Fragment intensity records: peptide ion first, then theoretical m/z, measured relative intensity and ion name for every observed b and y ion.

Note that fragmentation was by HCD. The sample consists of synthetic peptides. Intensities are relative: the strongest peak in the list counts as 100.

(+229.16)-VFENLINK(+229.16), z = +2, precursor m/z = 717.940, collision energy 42
329.239	100	b1
376.276	48	y1
476.307	38	b2
490.319	70	y2
603.403	32	y3
605.350	45	b3
716.487	13	y4
719.393	74	b4
830.530	12	y5
832.477	40	b5
945.561	12	b6
959.572	8	y6
1059.604	4	b7
1106.641	13	y7

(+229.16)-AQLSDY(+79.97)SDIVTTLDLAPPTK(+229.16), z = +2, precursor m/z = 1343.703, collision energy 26
301.207	2	b1
376.276	4	y1
429.266	3	b2
542.350	4	b3
574.376	4	y3
629.382	2	b4
671.429	100	y4
742.466	14	y5
744.409	7	b5
855.550	10	y6
970.577	4	y7
987.439	1	b6
1074.471	1	b7
1083.661	3	y8
1184.709	2	y9
1189.498	6	b8
1285.756	5	y10
1302.582	4	b9
1384.825	2	y11
1401.650	6	b10
1497.909	1	y12
1831.856	3	b14
1944.940	3	b15

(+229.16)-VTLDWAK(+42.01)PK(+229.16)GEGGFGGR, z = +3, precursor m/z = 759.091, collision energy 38
175.119	19	y1
232.140	3	y2
289.162	6	y3
329.239	52	b1
430.286	26	b2
436.230	4	y4
493.252	3	y5
543.370	13	b3
547.301	1	y9(2+)
550.273	31	y6
595.828	54	y10(2+)
658.397	100	b4
679.316	3	y7
680.880	17	y11(2+)
716.399	10	y12(2+)
736.337	17	y8
770.469	6	b9(2+)
798.979	2	b10(2+)
809.439	42	y13(2+)
844.477	17	b5
863.501	5	b11(2+)
866.952	5	y14(2+)
915.514	21	b6
920.522	2	b13(2+)
923.494	4	y15(2+)
974.018	12	y16(2+)
1051.078	7	b16(2+)
1085.619	12	b7
1093.595	2	y9
1190.648	30	y10
1360.753	3	y11
1431.791	2	y12
1617.870	1	y13

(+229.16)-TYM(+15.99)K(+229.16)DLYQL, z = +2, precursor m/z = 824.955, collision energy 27
260.160	6	y2
331.218	11	b1
423.224	2	y3
494.281	5	b2
499.791	7	b4(2+)
536.308	1	y4
557.304	72	b5(2+)
613.846	25	b6(2+)
641.317	3	b3
695.378	57	b7(2+)
759.407	100	b8(2+)
1008.593	3	y6
1113.601	3	b5
1155.628	1	y7
1226.686	3	b6
1318.691	3	y8
1389.749	4	b7